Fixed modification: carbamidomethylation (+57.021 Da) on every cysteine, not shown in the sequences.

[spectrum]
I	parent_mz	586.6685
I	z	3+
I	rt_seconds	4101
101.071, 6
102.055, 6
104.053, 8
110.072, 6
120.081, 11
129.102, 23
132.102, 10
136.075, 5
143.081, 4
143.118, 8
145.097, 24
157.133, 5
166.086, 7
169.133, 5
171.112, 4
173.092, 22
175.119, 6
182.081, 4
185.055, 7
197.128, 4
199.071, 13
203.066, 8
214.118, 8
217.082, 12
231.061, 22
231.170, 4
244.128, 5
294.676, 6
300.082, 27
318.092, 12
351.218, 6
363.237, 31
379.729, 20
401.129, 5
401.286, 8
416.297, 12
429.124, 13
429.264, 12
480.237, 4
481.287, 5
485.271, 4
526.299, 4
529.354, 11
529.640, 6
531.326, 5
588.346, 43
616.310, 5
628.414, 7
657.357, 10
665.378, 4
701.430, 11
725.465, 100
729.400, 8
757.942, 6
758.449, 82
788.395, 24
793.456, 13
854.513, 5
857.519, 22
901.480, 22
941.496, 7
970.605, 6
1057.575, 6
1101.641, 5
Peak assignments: 175.119 is y(1) +R, 416.297 is y(3) +KI, 531.326 is y(4) +D, 588.346 is y(5) +G, 294.676 is y(5)++, 701.430 is y(6) +I, 351.218 is y(6)++, 758.449 is y(7) +G, 379.729 is y(7)++, 857.519 is y(8) +V, 429.264 is y(8)++, 970.605 is y(9) +L, 1101.641 is y(10) +M, 665.378 is y(12)++ +EV, 757.942 is y(14)++ +GK, 793.456 is y(15)++ +A, 173.092 is b(2) +TA, 244.128 is b(3) +A, 657.357 is b(7), 788.395 is b(8) +M, 901.480 is b(9) +L, 1057.575 is b(11) +VG, 145.097 is a(2), 143.081 is internal AA, 143.118 is internal GI-CO, 171.112 is internal GI, 102.055 is immonium E, 104.053 is immonium M
Ranked matches:
* TAAGKEVMLVGIGDKIR, secure
PTMs: none
Formula: C76H136N22O23S
Calculated monoisotopic mass: 1756.9869 Da
Source protein: ATP synthase F(1) complex subunit gamma, mitochondrial (ATP5F1C, P36542)
Position in protein: 122-138
Cleavage: one end was not made by the enzyme

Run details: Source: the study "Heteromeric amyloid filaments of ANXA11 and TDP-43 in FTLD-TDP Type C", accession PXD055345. Sample organism: Homo sapiens. Experimental condition: material: prefrontal cortex, sarkosyl-insoluble filament extract; clinical group: FTLD-TDP type C; extract: sarkosyl-insoluble, chymotrypsin digest; fraction: 1. Digested with chymotrypsin. The instrument in this experiment was Q Exactive Plus; ions were fragmented by HCD.